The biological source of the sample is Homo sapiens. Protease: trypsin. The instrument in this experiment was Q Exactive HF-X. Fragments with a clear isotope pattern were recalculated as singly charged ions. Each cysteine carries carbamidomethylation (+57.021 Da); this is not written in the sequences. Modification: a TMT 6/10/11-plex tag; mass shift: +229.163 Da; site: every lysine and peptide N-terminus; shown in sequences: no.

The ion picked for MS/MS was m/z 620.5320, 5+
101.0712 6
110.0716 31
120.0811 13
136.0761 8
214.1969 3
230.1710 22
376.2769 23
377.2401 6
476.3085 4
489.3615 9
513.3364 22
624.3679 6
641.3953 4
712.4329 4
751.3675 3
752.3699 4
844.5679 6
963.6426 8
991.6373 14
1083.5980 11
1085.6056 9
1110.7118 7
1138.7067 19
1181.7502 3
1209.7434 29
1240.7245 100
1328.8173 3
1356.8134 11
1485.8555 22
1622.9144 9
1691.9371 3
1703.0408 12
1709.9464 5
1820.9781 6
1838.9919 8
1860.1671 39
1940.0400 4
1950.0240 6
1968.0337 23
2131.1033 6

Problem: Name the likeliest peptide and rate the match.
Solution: KGLSFFAFEHSEEYQQAQHK, probability 99%

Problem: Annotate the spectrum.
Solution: 101.0712 -> Q immonium | 110.0716 -> H immonium | 120.0811 -> F immonium | 136.0761 -> Y immonium | 230.1710 -> tag ion | 376.2769 -> y1 | 513.3364 -> y2 | 624.3679 -> y3-NH3 | 641.3953 -> y3 | 712.4329 -> y4 | 752.3699 -> y16 3+ | 844.5679 -> b4 | 963.6426 -> a5 | 991.6373 -> b5 | 1110.7118 -> a6 | 1138.7067 -> b6 | 1181.7502 -> a7 | 1209.7434 -> b7 | 1328.8173 -> a8 | 1356.8134 -> b8 | 1485.8555 -> b9 | 1622.9144 -> b10 | 1691.9371 -> b11-H2O | 1709.9464 -> b11 | 1820.9781 -> b12-H2O | 1838.9919 -> b12 | 1940.0400 -> a13 | 1950.0240 -> b13-H2O | 1968.0337 -> b13 | 2131.1033 -> b14